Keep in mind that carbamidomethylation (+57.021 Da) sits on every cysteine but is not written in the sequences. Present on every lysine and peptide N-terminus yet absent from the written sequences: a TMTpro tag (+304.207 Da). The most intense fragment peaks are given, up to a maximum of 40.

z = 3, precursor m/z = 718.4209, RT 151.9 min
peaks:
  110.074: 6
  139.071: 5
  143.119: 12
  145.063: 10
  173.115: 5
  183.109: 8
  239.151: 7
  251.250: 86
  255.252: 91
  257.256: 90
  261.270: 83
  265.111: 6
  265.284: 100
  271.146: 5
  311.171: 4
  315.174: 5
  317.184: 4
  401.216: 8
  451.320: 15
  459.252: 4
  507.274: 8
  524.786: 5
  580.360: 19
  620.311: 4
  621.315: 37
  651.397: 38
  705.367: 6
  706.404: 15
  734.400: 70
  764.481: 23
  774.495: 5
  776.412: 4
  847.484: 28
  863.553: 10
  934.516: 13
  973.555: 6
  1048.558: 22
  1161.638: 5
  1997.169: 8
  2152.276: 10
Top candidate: SDNIISGGLEVLAEK
Est. probability: 0.90
Modified residues: only the fixed ones; Monoisotopic mass: 2152.2236 Da; Mass error: +8.0 ppm; Backbone bonds with an ion: 12 of 14; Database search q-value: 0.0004; Observed mass: 2152.241 Da; Peptide ends: one end was not made by the enzyme
Explained peaks: y(1) 451.320; b(2) 507.274; y(2) 580.360; b(3) 621.315; y(3) 651.397; a(4) 706.404; b(4) 734.400; y(4) 764.481; b(5) 847.484; y(5) 863.553; b(6) 934.516; b(8) 1048.558; b(9) 1161.638

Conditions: Sample organism: Cricetulus griseus. Sample details: run type: fraction series; strain: CHO-K1 GS; material: cells; extract: tryptic peptides, high pH reversed-phase fraction; fraction: fraction 3. Enzyme used for proteolysis: trypsin. What were the spectra measured on? timsTOF Pro.